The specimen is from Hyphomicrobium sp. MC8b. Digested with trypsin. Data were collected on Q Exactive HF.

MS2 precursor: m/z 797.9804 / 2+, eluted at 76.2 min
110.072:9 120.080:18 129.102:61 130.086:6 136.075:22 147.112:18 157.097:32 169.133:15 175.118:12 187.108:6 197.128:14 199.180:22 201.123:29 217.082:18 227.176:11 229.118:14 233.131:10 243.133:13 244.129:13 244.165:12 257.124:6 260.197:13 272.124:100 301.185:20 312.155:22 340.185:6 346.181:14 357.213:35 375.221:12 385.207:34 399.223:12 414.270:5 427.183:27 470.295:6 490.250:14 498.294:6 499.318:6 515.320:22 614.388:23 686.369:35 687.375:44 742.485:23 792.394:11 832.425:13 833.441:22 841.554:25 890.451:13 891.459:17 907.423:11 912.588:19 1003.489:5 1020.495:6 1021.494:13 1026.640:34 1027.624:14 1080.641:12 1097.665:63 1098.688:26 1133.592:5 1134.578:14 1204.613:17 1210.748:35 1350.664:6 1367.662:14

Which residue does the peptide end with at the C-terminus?
Residue: lysine (K).

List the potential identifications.
GVDILANAVKVTLGPK - very strong

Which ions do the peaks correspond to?
129.102 -> a2 | 130.086 -> y1-NH3 | 147.112 -> y1 | 157.097 -> b2 | 199.180 -> int IL-CO | 201.123 -> int VT | 227.176 -> int IL | 229.118 -> int DI | 244.129 -> a3 | 244.165 -> y2 | 257.124 -> int ANA | 272.124 -> b3 | 301.185 -> y3 | 357.213 -> a4 | 385.207 -> b4 | 414.270 -> y4 | 470.295 -> a5 | 498.294 -> b5 | 515.320 -> y5 | 614.388 -> y6 | 742.485 -> y7 | 841.554 -> y8 | 912.588 -> y9 | 1026.640 -> y10 | 1080.641 -> b11 | 1097.665 -> y11 | 1210.748 -> y12

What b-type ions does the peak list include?
b2, b3, b4, b5 and b11.

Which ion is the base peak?
m/z 272.124 is b3: the first 3 residues (GVD), charge 1+.

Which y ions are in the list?
y1, y2, y3, y4, y5, y6, y7, y8, y9, y10, y11 and y12.